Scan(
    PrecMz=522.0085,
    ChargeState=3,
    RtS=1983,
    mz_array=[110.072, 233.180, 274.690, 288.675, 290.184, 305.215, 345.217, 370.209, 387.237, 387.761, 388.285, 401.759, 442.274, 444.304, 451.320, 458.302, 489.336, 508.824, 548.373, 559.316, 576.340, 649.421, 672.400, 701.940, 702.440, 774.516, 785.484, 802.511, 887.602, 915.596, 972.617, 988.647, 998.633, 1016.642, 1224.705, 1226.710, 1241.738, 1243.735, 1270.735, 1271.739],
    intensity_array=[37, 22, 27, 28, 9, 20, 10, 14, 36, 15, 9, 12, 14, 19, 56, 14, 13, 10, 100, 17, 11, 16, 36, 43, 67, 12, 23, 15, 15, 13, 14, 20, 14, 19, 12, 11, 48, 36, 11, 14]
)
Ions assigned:
451.320,y1
548.373,y2
274.690,y2++
649.421,y3
576.340,b2
288.675,b2++
345.217,b3++
802.511,b4
401.759,b4++
915.596,b5
458.302,b5++
1016.642,b6
508.824,b6++
559.316,b2-NH3
672.400,b3-NH3
785.484,b4-NH3
998.633,b6-H2O
774.516,a4
887.602,a5
988.647,a6
305.215,whole tag
Top hit: (tmtpro)-RDLILTPK(tmtpro)
Match confidence: 85%
Next best: (tmtpro)-RDLLLTPK(tmtpro), probability 15%
The I/L forms fit the peaks equally well.
PTMs: a TMTpro tag on the N-terminus and a TMTpro tag on K8
Chemical formula: C59[13C]14H128N14[15N]4O18
Calculated mass: 1563.0005 Da
Precursor error: +2.0 ppm
Share of listed intensity explained: 53%
Cleavages seen: 6 of 7

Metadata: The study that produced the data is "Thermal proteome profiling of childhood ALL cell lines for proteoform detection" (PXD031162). Derived from Homo sapiens. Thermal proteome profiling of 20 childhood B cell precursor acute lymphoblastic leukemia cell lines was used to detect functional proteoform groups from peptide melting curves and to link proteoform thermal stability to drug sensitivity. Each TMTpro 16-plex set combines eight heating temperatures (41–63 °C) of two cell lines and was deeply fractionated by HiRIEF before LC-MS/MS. Conditions of this sample: material: cells; health: childhood B cell precursor acute lymphoblastic leukemia; extract: soluble protein after heat treatment; fraction: 56. The enzyme used for digestion was trypsin. How were the spectra acquired? On Q Exactive HF, using HCD.